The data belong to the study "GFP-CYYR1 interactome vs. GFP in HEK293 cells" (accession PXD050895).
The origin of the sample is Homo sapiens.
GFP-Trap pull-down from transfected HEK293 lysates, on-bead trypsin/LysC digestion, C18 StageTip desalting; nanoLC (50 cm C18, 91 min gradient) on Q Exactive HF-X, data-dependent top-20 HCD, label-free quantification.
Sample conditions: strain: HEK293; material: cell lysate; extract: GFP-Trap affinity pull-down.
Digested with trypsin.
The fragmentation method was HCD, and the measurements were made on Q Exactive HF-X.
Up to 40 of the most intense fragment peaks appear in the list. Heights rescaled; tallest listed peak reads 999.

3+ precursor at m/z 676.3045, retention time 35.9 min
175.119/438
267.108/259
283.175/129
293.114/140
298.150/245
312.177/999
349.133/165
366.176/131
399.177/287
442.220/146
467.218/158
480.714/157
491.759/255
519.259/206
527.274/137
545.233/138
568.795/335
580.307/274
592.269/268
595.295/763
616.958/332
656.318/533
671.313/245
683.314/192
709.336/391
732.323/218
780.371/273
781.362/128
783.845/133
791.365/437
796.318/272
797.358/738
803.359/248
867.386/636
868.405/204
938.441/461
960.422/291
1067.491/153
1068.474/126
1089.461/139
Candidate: HEVTICNYEASANPADHR
Match probability: 0.99
Formula: C84H127N27O30S; Monoisotopic mass: 2025.8963 Da; Precursor error: -2.3 ppm; Bond coverage: 13 of 17; From protein: PITH domain-containing protein 1 (PITHD1, Q9GZP4); Organism: Homo sapiens
Ions assigned:
175.119/438 "y1"
267.108/259 "b2"
283.175/129 "?"
293.114/140 "int YE"
298.150/245 "y5^2"
312.177/999 "y2"
349.133/165 "?"
366.176/131 "b3"
399.177/287 "?"
442.220/146 "?"
467.218/158 "b4"
480.714/157 "b8^2"
491.759/255 "?"
519.259/206 "?"
527.274/137 "?"
545.233/138 "b9^2"
568.795/335 "?"
580.307/274 "b5"
592.269/268 "?"
595.295/763 "y5"
616.958/332 "?"
656.318/533 "?"
671.313/245 "?"
683.314/192 "b6"
709.336/391 "y6"
732.323/218 "?"
780.371/273 "y7"
781.362/128 "?"
783.845/133 "?"
791.365/437 "?"
796.318/272 "?"
797.358/738 "b7"
803.359/248 "?"
867.386/636 "?"
868.405/204 "?"
938.441/461 "y9"
960.422/291 "b8"
1067.491/153 "y10"
1068.474/126 "?"
1089.461/139 "b9"